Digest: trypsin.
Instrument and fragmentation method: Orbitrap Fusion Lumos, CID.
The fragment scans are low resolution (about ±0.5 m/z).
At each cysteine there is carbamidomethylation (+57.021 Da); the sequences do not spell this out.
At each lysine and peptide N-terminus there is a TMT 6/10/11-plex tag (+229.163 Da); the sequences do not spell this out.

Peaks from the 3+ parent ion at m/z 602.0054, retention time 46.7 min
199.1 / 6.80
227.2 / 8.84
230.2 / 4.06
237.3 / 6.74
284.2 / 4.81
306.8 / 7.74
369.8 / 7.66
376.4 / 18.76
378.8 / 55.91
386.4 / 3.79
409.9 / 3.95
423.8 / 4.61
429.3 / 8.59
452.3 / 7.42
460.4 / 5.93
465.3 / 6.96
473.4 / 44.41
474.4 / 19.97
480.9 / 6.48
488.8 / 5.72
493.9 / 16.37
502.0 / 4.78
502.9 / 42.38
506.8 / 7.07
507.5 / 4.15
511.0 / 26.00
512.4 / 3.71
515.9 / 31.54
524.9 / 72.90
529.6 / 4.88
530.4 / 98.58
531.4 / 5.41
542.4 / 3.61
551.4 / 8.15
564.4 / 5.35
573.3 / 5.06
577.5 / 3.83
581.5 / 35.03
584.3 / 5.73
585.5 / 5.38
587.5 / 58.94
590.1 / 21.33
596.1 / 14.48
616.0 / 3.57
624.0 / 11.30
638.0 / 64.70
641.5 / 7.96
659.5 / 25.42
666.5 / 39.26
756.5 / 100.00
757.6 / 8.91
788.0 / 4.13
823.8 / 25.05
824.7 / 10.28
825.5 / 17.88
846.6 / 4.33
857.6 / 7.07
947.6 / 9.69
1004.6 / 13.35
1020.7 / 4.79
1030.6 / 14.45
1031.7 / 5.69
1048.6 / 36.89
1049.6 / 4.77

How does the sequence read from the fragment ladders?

The precursor ion (m/z 602.0054, charge 3+) has a neutral mass of 1802.994 Da.

The y ladder begins at 19.018 (water plus a proton) and is read from the C-terminus:
y1 376.4: +357.4 = K(+229.16)
y2 473.4: +97.0 = P
y3 530.4: +57.0 = G
y4 659.5: +129.1 = E
y5 756.5: +97.0 = P
y6 857.6: +101.1 = T
The gap from the last y ion to the whole peptide (MH+) is 946.4, which corresponds to a stretch of undetermined residues

From the N-terminus, the b series, with one proton (1.007) as its origin:
b1 386.4: +385.4 = R with the terminal +229.16
b? 846.6: +460.2 = a stretch of undetermined residues
b? 947.6: +101.0 = T
b? 1048.6: +101.0 = T

The steps fix R[460.2 Da]TTPEGPK, where a mass stands for residues that they leave open.

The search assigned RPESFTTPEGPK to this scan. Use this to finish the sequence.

460.2 = PESF (calculated 460.196)
Whole peptide: calculated 1802.993 Da, measured 1802.994.

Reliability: 0.99
Peak labels:
756.5  y5
530.4  y3
524.9  b7++
638.0  b9++
378.8  y5++
473.4  y2
666.5  b10++
1048.6  b7
515.9  b7-H2O++
659.5  y4
376.4  y1
596.1  prec-H2O+++
1030.6  b7-H2O
947.6  b6
757.6  y5 13C
429.3  y6++
641.5  y4-H2O
306.8  b3++
857.6  y6
237.3  y2++
531.4  y3 13C
564.4  b8-H2O++
573.3  b8++
1049.6  b7 13C
423.8  b5++
846.6  b5
386.4  b1
512.4  y3-H2O